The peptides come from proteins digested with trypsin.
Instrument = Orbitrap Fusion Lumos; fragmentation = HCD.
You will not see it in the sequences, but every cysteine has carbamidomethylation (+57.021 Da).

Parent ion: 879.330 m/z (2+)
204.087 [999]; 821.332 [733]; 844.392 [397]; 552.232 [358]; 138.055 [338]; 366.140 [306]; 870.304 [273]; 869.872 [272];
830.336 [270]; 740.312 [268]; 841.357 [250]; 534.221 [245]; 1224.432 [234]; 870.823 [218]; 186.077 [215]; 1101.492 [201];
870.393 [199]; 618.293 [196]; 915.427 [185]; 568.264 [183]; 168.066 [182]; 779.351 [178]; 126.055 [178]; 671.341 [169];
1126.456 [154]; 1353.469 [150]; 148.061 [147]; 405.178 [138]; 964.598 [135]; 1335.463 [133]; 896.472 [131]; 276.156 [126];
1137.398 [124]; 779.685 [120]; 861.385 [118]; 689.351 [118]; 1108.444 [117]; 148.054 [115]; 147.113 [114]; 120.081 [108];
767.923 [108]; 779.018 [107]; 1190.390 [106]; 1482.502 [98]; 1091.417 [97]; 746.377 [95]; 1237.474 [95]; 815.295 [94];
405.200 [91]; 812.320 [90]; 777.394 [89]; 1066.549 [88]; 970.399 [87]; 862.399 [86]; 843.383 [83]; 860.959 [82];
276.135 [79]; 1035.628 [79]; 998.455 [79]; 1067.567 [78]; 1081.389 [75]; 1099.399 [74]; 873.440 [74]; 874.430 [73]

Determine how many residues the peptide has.
Its length is 15 residues.

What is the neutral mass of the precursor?
The m/z less the proton mass (1.00728), all multiplied by 2, is 1756.645 Da.

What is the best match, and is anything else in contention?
{"AGFEESS(ph)ETGDYEEK": 0.95}

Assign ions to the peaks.
| m/z | ion |
|---|---|
| 147.113 | y1 |
| 276.156 | y2 |
| 405.200 | y3 |
| 568.264 | y4 |
| 740.312 | y6 |
| 841.357 | y7 |
| 970.399 | y8 |
| 1137.398 | y9 |
| 1224.432 | y10 |
| 815.295 | y13 2+ |
| 276.135 | b3 |
| 405.178 | b4 |
| 534.221 | b5 |
| 1190.390 | b11 |
| 1482.502 | b13 |
| 1126.456 | y10-H3PO4 |
| 830.336 | p-H3PO4 2+ |
| 120.081 | immonium F |

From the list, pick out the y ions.
y1, y2, y3, y4, y6, y7, y8, y9, y10 and y13.

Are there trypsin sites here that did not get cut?
There are none.

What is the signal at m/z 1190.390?
Ion b11 is the peak at m/z 1190.390: the first 11 residues (AGFEESSETGD), charge 1+.

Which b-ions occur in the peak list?
b3, b4, b5, b11 and b13.